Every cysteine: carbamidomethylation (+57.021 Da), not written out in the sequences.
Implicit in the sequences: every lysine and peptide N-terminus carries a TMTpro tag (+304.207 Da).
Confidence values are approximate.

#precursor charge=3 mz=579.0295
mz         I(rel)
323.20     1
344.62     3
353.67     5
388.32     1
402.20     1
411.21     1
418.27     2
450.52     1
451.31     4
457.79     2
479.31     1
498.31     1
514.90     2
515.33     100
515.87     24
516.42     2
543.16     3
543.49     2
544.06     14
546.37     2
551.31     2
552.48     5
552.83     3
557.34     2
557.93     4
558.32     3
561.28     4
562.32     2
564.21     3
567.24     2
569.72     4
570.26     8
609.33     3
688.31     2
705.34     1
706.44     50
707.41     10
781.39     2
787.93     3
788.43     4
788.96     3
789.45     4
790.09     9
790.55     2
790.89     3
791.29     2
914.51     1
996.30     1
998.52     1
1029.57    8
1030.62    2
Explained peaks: 451.31 = y1, 515.33 = b7^2, 552.48 = y2, 558.32 = b3-NH3, 706.44 = y4, 707.41 = y4 isotope
Interpretation: RGGLLLDPGTK, probability 0.99
PTMs: only the fixed ones
Formula: C65[13C]14H137N17[15N]4O21
Mass error: +1.0 ppm
Matched intensity: 53%
Backbone bonds with an ion: 3 of 10
Protein: Sarcosine oxidase alpha subunit (KY5_7305, A0A291QLI4)
Species: Streptomyces formicae
Order not fixed by the main ion series: R1-D7, P8-G9

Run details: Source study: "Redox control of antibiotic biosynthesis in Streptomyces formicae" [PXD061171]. The sample comes from Streptomyces formicae. Conditions of this sample: material: whole-cell biomass; medium: SFM agar; time: 5 days growth. The proteins were cleaved with trypsin. The mass spectrometer used was Orbitrap Eclipse, with CID as the fragmentation method. MS2 resolution: low (0.5 m/z tolerance).